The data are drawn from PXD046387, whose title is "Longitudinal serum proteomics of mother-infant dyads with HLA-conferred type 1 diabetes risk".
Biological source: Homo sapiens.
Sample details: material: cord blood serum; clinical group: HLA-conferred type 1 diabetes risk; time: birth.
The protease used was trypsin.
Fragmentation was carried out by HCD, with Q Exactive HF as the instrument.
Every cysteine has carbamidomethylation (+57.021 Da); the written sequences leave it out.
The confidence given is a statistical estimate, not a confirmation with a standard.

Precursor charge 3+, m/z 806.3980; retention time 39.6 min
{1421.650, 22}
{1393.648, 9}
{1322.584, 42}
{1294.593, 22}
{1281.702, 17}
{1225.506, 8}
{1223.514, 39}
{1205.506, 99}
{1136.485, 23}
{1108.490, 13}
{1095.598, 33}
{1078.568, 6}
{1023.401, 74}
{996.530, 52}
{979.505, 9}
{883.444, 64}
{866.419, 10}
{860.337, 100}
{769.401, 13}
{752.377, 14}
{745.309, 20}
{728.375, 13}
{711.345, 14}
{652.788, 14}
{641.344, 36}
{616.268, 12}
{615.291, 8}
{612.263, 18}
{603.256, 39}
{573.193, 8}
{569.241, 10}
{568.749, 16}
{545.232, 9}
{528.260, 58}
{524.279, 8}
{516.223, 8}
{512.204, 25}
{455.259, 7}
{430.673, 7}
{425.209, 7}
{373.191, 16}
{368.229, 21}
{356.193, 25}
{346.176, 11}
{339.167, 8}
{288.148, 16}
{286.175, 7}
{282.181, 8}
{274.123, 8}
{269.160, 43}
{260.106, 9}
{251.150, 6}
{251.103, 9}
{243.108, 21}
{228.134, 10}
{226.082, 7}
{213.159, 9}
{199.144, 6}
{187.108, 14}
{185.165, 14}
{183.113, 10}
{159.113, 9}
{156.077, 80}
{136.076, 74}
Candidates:
  RMPCAEDYLSVVLNQLCVLH: very high, 99%
Modifications: only the fixed ones; Theoretical neutral mass: 2416.1701 Da; Precursor mass error: +0.8 ppm; Bonds covered: 17 of 19; Protein match: Albumin (ALB, P02768); Position in protein: 469-488; Organism: Homo sapiens; Precursor neutral mass: 2416.172 Da; Cleavage: one end was not made by the enzyme
Peaks accounted for:
{1421.650, 22} b12+
{1393.648, 9} n/a
{1322.584, 42} b11+
{1294.593, 22} a11+
{1281.702, 17} y11+
{1225.506, 8} n/a
{1223.514, 39} b10+
{1205.506, 99} b10-H2O+
{1136.485, 23} b9+
{1108.490, 13} a9+
{1095.598, 33} y9+
{1078.568, 6} y9-NH3+
{1023.401, 74} b8+
{996.530, 52} y8+
{979.505, 9} y8-NH3+
{883.444, 64} y7+
{866.419, 10} y7-NH3+
{860.337, 100} b7+
{769.401, 13} y6+
{752.377, 14} y6-NH3+
{745.309, 20} b6+
{728.375, 13} n/a
{711.345, 14} n/a
{652.788, 14} b11-H2O++
{641.344, 36} y5+
{616.268, 12} b5+
{615.291, 8} n/a
{612.263, 18} b10++
{603.256, 39} b10-H2O++
{573.193, 8} internal PCAED
{569.241, 10} n/a
{568.749, 16} b9++
{545.232, 9} b4+
{528.260, 58} y4+
{524.279, 8} n/a
{516.223, 8} internal NQLC
{512.204, 25} b8++
{455.259, 7} internal VLNQ
{430.673, 7} b7++
{425.209, 7} n/a
{373.191, 16} internal LCV
{368.229, 21} y3+
{356.193, 25} internal LNQ
{346.176, 11} n/a
{339.167, 8} n/a
{288.148, 16} b2+
{286.175, 7} internal SVV
{282.181, 8} n/a
{274.123, 8} internal LC
{269.160, 43} y2+
{260.106, 9} internal CV
{251.150, 6} y2-H2O+
{251.103, 9} n/a
{243.108, 21} internal NQ
{228.134, 10} internal LN
{226.082, 7} n/a
{213.159, 9} internal VL
{199.144, 6} internal VV
{187.108, 14} internal SV
{185.165, 14} internal VL-CO
{183.113, 10} n/a
{159.113, 9} internal SV-CO
{156.077, 80} y1+
{136.076, 74} imm(Y)